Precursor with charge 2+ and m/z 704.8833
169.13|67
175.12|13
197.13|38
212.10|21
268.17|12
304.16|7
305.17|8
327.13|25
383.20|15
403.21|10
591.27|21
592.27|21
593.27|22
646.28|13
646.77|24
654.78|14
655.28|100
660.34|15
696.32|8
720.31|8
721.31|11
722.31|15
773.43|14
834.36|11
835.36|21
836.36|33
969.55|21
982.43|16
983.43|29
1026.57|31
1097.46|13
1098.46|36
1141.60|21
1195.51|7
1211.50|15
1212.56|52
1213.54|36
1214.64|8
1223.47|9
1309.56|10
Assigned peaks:
- 169.13: a2
- 175.12: y1
- 197.13: b2
- 268.17: b3
- 383.20: b4
- 660.34: y6
- 773.43: y7
- 969.55: y9
- 1026.57: y10
- 1141.60: y11
Proposed peptide: PVADGPVIQQASAR [almost certain, 99%]
Modified residues: none | Precursor error: +3.6 ppm | Share of listed intensity explained: 28% | Neutral mass: 1407.752 Da | Specificity: one end was not made by the enzyme | Residues whose order the peaks leave open: P1-V2, P6-V7, Q9-A13

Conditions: Taxonomy: Desulfofundulus sp. TPOSR. The sample: strain: TPOSR (DSM 110707); genome: GCF_011393055.1; material: cells; treatment: lactate (20 mM) as electron donor; time: mid-exponential phase. Protease for the digest: trypsin. The fragmentation method was HCD, and the measurements were made on Orbitrap Exploris 480.